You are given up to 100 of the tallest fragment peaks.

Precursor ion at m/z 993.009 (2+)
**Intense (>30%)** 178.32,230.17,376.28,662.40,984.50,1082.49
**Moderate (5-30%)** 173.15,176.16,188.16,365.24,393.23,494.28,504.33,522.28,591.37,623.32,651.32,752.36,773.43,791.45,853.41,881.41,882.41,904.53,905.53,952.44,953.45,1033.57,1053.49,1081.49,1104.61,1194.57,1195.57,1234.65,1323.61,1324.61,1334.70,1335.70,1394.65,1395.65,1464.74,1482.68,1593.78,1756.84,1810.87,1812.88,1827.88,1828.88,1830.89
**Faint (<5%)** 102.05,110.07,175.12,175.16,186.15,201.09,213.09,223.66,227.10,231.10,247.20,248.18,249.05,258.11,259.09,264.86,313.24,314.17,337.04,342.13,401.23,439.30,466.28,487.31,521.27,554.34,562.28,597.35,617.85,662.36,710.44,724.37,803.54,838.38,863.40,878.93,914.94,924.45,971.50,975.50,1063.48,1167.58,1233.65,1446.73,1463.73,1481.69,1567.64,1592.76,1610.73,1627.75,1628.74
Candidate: (+229.16)-YEETQ(+0.98)AELEASQK(+229.16), probability 99%
Monoisotopic mass: 1984.0043 Da | Bonds covered: 12 of 12 | Organism: Mus musculus
Annotated peaks: 230.17: tag ion; 1082.49: b7 M+1; 376.28: y1; 984.50: parent-17^2; 662.40: y4; 591.37: y3; 1081.49: b7; 522.28: b2; 651.32: b3; 393.23: b1; 881.41: b5; 953.45: b6 M+1; 504.33: y2; 952.44: b6; 791.45: y5; 905.53: y6 M+1; 904.53: y6; 752.36: b4; 1323.61: b9; 365.24: a1; 1194.57: b8; 1104.61: y8; 623.32: a3; 853.41: a5; 494.28: a2; 1033.57: y7; 1053.49: a7; 1334.70: y10; 1482.68: b11 M+1; 1394.65: b10; 773.43: y5-18; 1463.73: y11; 1233.65: y9; 259.09: int(EE); 724.37: a4; 1481.69: b11; 1063.48: b7-18; 924.45: a6; 863.40: b5-18; 201.09: int(Q(+0.98)A); 314.17: int(AEL); 487.31: y2-17; 213.09: int(ET-18); 231.10: int(ET); 102.05: E immonium

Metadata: The sample under study is from Mus musculus. Proteins were digested with trypsin. Run on Orbitrap Fusion Lumos.